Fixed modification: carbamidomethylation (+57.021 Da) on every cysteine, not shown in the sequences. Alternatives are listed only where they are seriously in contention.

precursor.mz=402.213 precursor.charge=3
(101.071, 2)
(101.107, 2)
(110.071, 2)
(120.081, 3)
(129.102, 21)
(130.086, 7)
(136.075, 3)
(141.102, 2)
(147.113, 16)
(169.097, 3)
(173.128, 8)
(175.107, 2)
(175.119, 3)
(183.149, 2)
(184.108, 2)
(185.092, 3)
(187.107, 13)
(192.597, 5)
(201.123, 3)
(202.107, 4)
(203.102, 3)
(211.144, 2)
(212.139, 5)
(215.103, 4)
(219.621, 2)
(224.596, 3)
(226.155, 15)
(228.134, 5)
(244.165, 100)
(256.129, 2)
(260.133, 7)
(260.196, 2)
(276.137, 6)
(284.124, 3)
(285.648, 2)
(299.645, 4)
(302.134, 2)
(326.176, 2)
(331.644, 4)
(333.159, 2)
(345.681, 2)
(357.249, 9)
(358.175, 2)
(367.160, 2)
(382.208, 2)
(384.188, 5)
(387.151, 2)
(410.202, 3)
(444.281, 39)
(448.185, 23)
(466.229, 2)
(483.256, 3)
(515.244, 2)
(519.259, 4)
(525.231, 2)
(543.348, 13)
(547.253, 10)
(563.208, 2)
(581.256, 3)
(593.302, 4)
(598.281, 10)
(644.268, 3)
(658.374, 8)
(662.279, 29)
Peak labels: {"y2": 244.165, "y4": 444.281, "b6": 662.279, "b4": 448.185, "y1-H2O": 129.102, "y1": 147.113, "y2-H2O": 226.155, "int. VS": 187.107, "y5": 543.348, "b5": 547.253, "b6-CH4SO": 598.281, "y3": 357.249, "int. SL-CO": 173.128, "y6": 658.374, "y1-NH3": 130.086, "b2": 276.137, "b2-CH4SO": 212.139, "b4-CH4SO": 384.188, "int. DV": 215.103, "a5": 519.259, "b6++": 331.644, "b4++": 224.596, "int. DVS-H2O": 284.124, "int. SL": 201.123, "int. VS-H2O": 169.097, "b6-H2O": 644.268, "b5-CH4SO": 483.256, "int. LP-CO": 183.149, "int. LP": 211.144, "int. DVS": 302.134, "b3": 333.159, "imm. K": 101.107, "int. GDVD": 387.151}
Best candidate: M(ox)KGDVDVSLPK
Certainty: almost certain
Matched intensity: 82%
Bonds covered: 9 of 10
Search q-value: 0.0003
Protein match: Neuroblast differentiation-associated protein AHNAK (AHNAK, Q09666)
Observed mass: 1203.617 Da

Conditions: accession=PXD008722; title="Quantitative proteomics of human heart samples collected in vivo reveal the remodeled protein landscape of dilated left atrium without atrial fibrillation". The sample analysed here came from Homo sapiens. Protease for the digest: trypsin. Spectra from Q Exactive, fragmentation method HCD.